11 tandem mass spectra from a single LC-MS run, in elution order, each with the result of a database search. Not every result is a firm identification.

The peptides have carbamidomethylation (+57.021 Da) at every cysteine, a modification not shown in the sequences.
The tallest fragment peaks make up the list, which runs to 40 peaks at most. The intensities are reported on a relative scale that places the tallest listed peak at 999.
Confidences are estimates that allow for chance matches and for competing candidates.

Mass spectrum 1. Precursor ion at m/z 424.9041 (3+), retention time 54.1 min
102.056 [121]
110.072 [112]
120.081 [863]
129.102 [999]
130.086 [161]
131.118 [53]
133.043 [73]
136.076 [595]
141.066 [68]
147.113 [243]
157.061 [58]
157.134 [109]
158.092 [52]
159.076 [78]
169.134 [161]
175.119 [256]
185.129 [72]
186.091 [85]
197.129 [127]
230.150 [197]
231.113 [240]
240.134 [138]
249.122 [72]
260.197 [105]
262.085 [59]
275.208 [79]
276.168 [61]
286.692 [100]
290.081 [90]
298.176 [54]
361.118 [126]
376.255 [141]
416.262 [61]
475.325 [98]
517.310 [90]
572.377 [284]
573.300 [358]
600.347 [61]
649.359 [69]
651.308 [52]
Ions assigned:
  147.113 y1 +K
  275.208 y2 +K
  376.255 y3 +T
  475.325 y4 +V
  572.377 y5 +P
  286.692 y5++
  129.102 y1-H2O
  130.086 y1-NH3
  102.056 imm. E
  133.043 imm. C(cam)
Peptide: ICEAAGVPVTKK
How sure: 90%
Close rivals: none close
Modified residues: only the fixed ones
Calculated mass: 1271.6908 Da
Source protein: Small ribosomal subunit protein uS13 (rpsM, Q7WRA0)
Location: 33-44
Protein's organism: Bordetella bronchiseptica
Precursor neutral mass: 1271.690 Da

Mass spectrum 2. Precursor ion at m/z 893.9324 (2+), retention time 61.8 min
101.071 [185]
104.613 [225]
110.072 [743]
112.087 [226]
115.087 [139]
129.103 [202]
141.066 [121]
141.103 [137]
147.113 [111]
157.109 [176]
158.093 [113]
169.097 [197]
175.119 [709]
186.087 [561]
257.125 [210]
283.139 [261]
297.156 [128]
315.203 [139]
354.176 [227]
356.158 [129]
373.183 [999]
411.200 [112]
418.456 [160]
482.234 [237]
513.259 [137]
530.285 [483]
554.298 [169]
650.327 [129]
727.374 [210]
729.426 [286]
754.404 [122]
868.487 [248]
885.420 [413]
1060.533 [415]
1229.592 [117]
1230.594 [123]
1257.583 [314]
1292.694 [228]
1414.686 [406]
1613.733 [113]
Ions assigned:
  175.119 y1 +R
  530.285 y4 +HFA
  1229.592 y12
  1414.686 y15 +GGA
  373.183 b3 +RTD
  1257.583 b14
  157.109 y1-H2O
  158.093 y1-NH3
  513.259 y4-NH3
  1613.733 y17-NH3
  356.158 b3-NH3
  885.420 prec-NH3++
  101.071 imm. Q
  110.072 imm. H
  112.087 imm. R-NH3
  1230.594 y12 M+1
Peptide: RTDGGASGGQAAVEHFAR
How sure: 60%
Close rivals: another sequence or form (40%)
Precursor neutral mass: 1785.850 Da
Probably co-isolated: GGAAPAGQQPAPGQQAPAQQPAKQEPAK/3 at m/z 893.79, with y1 147.113, b3 186.087, b4 257.125, y3 315.203, b5 354.176, b7 482.234, y8 868.487, y12 1292.694

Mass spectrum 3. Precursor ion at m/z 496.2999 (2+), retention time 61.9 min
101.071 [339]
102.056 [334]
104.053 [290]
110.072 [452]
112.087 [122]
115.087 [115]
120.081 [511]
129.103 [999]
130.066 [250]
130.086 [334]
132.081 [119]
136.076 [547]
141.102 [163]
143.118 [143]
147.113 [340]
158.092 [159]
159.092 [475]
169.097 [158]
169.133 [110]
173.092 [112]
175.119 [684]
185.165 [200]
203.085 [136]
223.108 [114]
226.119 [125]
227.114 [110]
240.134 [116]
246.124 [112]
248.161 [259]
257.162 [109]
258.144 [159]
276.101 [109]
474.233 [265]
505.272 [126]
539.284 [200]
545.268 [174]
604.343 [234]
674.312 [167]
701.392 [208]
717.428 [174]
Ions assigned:
  147.113 y1 +K
  717.428 b7
  129.103 y1-H2O
  130.086 y1-NH3
  257.162 y2-H2O
  258.144 y2-NH3
  169.097 b2-NH3
  101.071 imm. Q
  120.081 imm. F
Peptide: KGLVTAFQK
How sure: 90%
Close rivals: none close
Modified residues: none
Calculated mass: 990.5862 Da
Source protein: Metalloprotease YggG (L490_2264, A0ABR4RFX7)
Location: 215-223
Protein's organism: Bordetella bronchiseptica
Precursor neutral mass: 990.585 Da

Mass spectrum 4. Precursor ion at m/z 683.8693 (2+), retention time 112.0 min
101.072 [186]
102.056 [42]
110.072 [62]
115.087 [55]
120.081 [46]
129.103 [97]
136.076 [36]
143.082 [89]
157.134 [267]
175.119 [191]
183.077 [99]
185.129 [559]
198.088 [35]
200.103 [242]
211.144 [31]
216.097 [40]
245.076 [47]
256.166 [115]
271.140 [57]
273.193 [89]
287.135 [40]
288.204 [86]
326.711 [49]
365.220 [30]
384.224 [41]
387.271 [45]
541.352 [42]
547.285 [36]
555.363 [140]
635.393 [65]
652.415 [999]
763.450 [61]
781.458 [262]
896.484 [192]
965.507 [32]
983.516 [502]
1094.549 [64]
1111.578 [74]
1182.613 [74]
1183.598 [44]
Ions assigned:
  175.119 y1 +R
  288.204 y2 +L
  387.271 y3 +V
  555.363 y5 +PA
  652.415 y6 +P
  326.711 y6++
  781.458 y7 +E
  896.484 y8 +D
  983.516 y9 +S
  1111.578 y10 +Q
  1182.613 y11 +A
  185.129 b2 +LA
  256.166 b3 +A
  384.224 b4 +Q
  635.393 y6-NH3
  763.450 y7-H2O
  965.507 y9-H2O
  1094.549 y10-NH3
  547.285 y10-H2O++
  157.134 a2
  115.087 internal AA-CO
  143.082 internal AA
  198.088 internal QS-H2O
  200.103 internal AQ
  216.097 internal QS
  245.076 internal DE
  271.140 internal AAQ
  287.135 internal AQS
  365.220 internal PPAV
  101.072 imm. Q
  102.056 imm. E
Peptide: LAAQSDEPPAVLR
How sure: 99%
Close rivals: none close
Modified residues: none
Calculated mass: 1365.7252 Da
Source protein: Pyrroline-5-carboxylate reductase (proC_2, A0ABR4RKK5)
Location: 219-231
Protein's organism: Bordetella bronchiseptica
Precursor neutral mass: 1365.724 Da

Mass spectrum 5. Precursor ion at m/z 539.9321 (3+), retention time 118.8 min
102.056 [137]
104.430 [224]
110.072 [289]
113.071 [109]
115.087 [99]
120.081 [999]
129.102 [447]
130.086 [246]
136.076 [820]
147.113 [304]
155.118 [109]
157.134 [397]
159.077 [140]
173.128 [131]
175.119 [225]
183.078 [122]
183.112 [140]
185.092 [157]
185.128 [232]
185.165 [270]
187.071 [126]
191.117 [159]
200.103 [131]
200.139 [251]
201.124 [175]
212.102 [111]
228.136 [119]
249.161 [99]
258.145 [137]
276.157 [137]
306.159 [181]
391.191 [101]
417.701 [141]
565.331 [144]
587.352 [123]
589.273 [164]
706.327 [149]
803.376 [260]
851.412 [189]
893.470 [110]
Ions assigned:
  147.113 y1 +K
  276.157 y2 +E
  706.327 y6
  803.376 y7 +P
  200.103 b2 +AQ
  129.102 y1-H2O
  130.086 y1-NH3
  258.145 y2-H2O
  183.078 b2-NH3
  102.056 imm. E
Peptide: AQCLLTGAPSEVDEK
How sure: 90%
Close rivals: none close
Modified residues: only the fixed ones
Calculated mass: 1616.7716 Da
Source protein: Aspartate--tRNA(Asp/Asn) ligase (aspS, Q7WR42)
Location: 567-581
Protein's organism: Bordetella bronchiseptica
Precursor neutral mass: 1616.774 Da

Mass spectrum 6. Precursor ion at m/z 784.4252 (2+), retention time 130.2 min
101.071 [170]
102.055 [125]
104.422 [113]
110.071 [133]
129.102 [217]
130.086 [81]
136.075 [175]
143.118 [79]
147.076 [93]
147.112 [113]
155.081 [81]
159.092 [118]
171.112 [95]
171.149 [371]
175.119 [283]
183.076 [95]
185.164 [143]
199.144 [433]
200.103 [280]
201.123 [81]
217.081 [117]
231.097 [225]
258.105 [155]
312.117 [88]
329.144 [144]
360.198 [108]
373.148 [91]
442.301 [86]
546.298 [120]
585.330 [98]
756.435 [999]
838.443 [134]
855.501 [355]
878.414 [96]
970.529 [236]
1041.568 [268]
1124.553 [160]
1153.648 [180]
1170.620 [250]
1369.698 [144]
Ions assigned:
  175.119 y1 +R
  360.198 y3 +GQ
  546.298 y5 +SV
  756.435 y7 +PI
  855.501 y8 +V
  970.529 y9 +D
  1041.568 y10 +A
  1170.620 y11 +E
  1369.698 y13 +AQ
  199.144 b2 +VV
  171.149 a2
  143.118 internal VA-CO
  171.112 internal VA
  200.103 internal AQ
  201.123 internal IS
  329.144 internal AQE
  101.071 imm. Q
  102.055 imm. E
Peptide: VVAQEADVPISVGQR
How sure: 99%
Close rivals: none close
Modified residues: none
Calculated mass: 1566.8366 Da
Source protein: Outer membrane lipoprotein pcp (L490_4208, A0ABR4RHW6)
Location: 138-152
Protein's organism: Bordetella bronchiseptica
Precursor neutral mass: 1566.836 Da

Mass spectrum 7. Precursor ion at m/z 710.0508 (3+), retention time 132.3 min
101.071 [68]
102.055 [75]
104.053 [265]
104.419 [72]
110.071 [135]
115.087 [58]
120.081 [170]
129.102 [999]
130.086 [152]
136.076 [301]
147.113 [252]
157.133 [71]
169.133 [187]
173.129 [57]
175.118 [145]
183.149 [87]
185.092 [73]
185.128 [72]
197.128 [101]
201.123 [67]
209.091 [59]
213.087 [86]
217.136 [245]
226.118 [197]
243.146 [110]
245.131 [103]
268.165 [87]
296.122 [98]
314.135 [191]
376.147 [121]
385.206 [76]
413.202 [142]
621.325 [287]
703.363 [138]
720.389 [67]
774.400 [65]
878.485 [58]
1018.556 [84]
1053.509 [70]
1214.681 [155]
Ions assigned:
  147.113 y1 +K
  621.325 y5
  720.389 y6 +V
  1018.556 y9 +ALN
  1214.681 y11 +PV
  129.102 y1-H2O
  130.086 y1-NH3
  703.363 y6-NH3
  268.165 internal PVA
  296.122 internal PSE-H2O
  314.135 internal PSE
  376.147 internal PDY
  413.202 internal PSEV
  102.055 imm. E
  104.053 imm. M
  136.076 imm. Y
Peptide: MNKPSEVKPVALNVPDYVK
How sure: 90%
Close rivals: none close
Modified residues: none
Calculated mass: 2127.1398 Da
Source protein: Phosphoenolpyruvate carboxykinase [GTP] (pckG, Q7WJQ9)
Location: 1-19
Protein's organism: Bordetella bronchiseptica
Precursor neutral mass: 2127.131 Da

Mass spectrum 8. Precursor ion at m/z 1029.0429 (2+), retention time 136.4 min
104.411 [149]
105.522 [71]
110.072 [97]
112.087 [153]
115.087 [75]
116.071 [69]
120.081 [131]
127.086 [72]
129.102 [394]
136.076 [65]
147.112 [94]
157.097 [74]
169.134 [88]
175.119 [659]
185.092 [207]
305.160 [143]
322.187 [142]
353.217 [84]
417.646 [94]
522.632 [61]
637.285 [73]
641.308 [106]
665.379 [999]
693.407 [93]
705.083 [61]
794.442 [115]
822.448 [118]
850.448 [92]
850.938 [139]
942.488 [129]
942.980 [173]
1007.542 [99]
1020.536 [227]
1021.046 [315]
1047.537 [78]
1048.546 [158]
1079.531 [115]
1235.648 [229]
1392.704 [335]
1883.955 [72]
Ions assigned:
  175.119 y1 +R
  322.187 y2 +F
  665.379 y5 +MVI
  1235.648 y10
  157.097 b2 +GV
  693.407 b7
  822.448 b8 +E
  1048.546 b10 +PE
  1392.704 b13 +KTD
  305.160 y2-NH3
  850.448 y14-NH3++
  1883.955 y16-NH3
  942.488 y16-NH3++
  129.102 a2
  1020.536 prec-NH3++
  185.092 internal PS
  112.087 imm. R-NH3
  120.081 imm. F
  1021.046 prec-NH3++ M+1
Peptide: GVPSPVREPEKTDMVIFR
How sure: 90%
Close rivals: none close
Modified residues: none
Calculated mass: 2056.0775 Da
Source protein: Isocitrate dehydrogenase [NADP] (icd, A0ABR4RLH2)
Location: 138-155
Protein's organism: Bordetella bronchiseptica
Precursor neutral mass: 2056.071 Da

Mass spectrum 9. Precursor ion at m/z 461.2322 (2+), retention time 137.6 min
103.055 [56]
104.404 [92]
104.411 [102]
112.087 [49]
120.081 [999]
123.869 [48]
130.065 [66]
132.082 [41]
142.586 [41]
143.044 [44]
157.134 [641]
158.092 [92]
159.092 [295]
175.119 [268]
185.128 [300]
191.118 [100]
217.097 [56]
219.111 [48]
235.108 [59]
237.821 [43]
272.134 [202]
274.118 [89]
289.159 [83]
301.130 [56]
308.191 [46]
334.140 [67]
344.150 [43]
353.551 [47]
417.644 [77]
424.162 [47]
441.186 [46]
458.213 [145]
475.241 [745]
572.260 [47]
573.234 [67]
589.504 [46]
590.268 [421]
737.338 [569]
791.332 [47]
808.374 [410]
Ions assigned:
  175.119 y1 +R
  289.159 y2 +N
  475.241 y3 +W
  590.268 y4 +D
  737.338 y5 +F
  808.374 y6 +A
  185.128 b2 +LA
  158.092 y1-NH3
  272.134 y2-NH3
  458.213 y3-NH3
  572.260 y4-H2O
  157.134 a2
  191.118 internal AF-CO
  219.111 internal AF
  301.130 internal WN
  334.140 internal AFD
  112.087 imm. R-NH3
  120.081 imm. F
  159.092 imm. W
Peptide: LAFDWNR
How sure: 99%
Close rivals: none close
Modified residues: none
Calculated mass: 920.4505 Da
Source protein: Phosphoribosylformylglycinamidine cyclo-ligase (purM, Q7WG60)
Location: 75-81
Protein's organism: Bordetella bronchiseptica
Precursor neutral mass: 920.450 Da

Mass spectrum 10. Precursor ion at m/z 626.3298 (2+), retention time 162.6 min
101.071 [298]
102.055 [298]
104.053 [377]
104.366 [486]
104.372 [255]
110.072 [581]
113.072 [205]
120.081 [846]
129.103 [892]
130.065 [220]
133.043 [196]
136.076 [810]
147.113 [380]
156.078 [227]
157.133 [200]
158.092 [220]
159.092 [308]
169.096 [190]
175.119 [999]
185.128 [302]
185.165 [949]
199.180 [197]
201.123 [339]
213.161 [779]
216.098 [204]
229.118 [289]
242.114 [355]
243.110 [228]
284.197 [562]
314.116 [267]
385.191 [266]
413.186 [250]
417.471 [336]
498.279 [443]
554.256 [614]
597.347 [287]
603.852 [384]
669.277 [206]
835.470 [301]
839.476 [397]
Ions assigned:
  175.119 y1 +R
  498.279 y4 +HVS
  597.347 y5 +V
  839.476 y7 +EL
  314.116 b3 +(pyro)-QAM
  413.186 b4 +V
  158.092 y1-NH3
  385.191 a4
  101.071 imm. Q
  102.055 imm. E
  104.053 imm. M
  110.072 imm. H
Peptide: (pyro)-QAMVELVHVSR
How sure: 99%
Close rivals: none close
Modified residues: cyclisation to pyroglutamate on the N-terminus
Calculated mass: 1250.6441 Da
Source protein: Glycerol-3-phosphate regulon repressor (glpR, A0ABR4RBP0)
Location: 215-225
Protein's organism: Bordetella bronchiseptica
Precursor neutral mass: 1250.645 Da

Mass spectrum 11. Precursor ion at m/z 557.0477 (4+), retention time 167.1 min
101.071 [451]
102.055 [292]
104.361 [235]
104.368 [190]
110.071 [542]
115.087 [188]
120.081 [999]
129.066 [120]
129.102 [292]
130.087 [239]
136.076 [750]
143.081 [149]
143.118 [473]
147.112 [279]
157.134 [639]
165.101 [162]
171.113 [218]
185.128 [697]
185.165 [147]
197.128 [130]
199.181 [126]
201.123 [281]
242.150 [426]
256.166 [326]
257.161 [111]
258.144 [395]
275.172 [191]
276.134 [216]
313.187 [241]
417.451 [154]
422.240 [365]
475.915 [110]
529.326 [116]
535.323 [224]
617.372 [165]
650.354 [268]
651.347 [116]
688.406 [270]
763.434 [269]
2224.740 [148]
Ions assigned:
  147.112 y1 +K
  275.172 y2 +Q
  422.240 y3 +F
  535.323 y4 +L
  650.354 y5 +D
  763.434 y6 +I
  185.128 b2 +IA
  256.166 b3 +A
  129.102 y1-H2O
  130.087 y1-NH3
  257.161 y2-H2O
  258.144 y2-NH3
  157.134 a2
  115.087 internal AA-CO
  143.081 internal AA
  143.118 internal AV-CO
  171.113 internal AV
  242.150 internal LQ
  276.134 internal FQ
  101.071 imm. Q
  102.055 imm. E
  110.071 imm. H
  120.081 imm. F
  136.076 imm. Y
Peptide: IAAVLQHVHSNYEIDLFQK
How sure: 90%
Close rivals: none close
Modified residues: none
Calculated mass: 2224.1641 Da
Source protein: Alanine--tRNA ligase (alaS, Q7WHL6)
Location: 240-258
Protein's organism: Bordetella bronchiseptica
Precursor neutral mass: 2224.162 Da

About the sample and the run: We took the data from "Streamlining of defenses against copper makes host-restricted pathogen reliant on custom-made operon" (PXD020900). Sample source (organism): Bordetella bronchiseptica. Experimental condition: material: cells; medium: Stainer-Scholte medium. Protein digestion was performed with trypsin. The instrument was Q Exactive.